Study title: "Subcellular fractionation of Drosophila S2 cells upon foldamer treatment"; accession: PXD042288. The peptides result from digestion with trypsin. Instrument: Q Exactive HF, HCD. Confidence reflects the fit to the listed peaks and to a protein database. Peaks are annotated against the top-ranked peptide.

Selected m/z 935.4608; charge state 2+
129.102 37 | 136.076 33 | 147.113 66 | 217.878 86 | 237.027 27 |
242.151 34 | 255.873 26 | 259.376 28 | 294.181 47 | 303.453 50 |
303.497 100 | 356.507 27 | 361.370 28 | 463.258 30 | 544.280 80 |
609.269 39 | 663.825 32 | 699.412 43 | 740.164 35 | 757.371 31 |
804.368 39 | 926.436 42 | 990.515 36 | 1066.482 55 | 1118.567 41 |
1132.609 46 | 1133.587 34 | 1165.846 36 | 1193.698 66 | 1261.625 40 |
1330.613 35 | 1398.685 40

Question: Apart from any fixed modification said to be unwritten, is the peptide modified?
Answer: Nope.

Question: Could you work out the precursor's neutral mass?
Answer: 1868.907 Da, the result of (m/z minus 1.00728) times 2.

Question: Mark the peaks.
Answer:
mz,ion
147.113,y1 +K
294.181,y2 +F
544.280,y4 +SY
1132.609,y9
1261.625,y10 +E
1398.685,y11 +H
757.371,y12++ +D
609.269,b5
1066.482,b9
663.825,b11++ +FL
129.102,y1-H2O
926.436,prec-H2O++
136.076,immonium Y

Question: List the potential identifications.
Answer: EVQDHESQLFLSYFK (0.90)

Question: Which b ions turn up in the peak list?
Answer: b5, b9 and b11.

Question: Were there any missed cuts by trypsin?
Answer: Count: 0.